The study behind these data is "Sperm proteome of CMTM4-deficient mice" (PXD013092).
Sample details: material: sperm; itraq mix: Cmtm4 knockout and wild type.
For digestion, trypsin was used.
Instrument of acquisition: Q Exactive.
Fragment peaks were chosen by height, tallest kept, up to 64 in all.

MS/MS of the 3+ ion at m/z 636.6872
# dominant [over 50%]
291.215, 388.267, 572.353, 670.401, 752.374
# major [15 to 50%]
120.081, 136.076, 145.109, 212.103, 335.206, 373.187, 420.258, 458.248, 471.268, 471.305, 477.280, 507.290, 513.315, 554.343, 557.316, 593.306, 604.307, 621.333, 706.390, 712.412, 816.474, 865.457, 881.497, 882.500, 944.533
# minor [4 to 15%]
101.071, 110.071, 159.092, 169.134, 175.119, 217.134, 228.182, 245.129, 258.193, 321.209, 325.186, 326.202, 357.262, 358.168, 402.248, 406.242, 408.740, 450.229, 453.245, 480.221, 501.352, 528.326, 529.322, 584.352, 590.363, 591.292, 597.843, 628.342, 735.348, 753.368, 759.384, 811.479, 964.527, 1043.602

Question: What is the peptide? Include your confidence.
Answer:
1) (itraq4)-IVNTPFQVLMNSEK(itraq4) | 0.99

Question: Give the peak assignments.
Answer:
291.22 → y1
420.26 → y2
507.29 → y3
621.33 → y4
752.37 → y5
865.46 → y6
964.53 → y7
258.19 → b1
357.26 → b2
471.31 → b3
572.35 → b4
816.47 → b6
944.53 → b7
1043.60 → b8
402.25 → y2-18
604.31 → y4-17
735.35 → y5-17
554.34 → b4-18
217.13 → internal PF-28
245.13 → internal PF
373.19 → internal PFQ
101.07 → immonium Q
120.08 → immonium F
145.11 → tag ion

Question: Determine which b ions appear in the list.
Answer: b1, b2, b3, b4, b6, b7 and b8.

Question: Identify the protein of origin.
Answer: Transmembrane 9 superfamily member 4 (Tm9sf4, Q8BH24), residues 85 to 98.

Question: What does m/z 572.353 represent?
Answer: m/z 572.353 corresponds to b4, i.e. the first 4 residues (IVNT), charge 1+.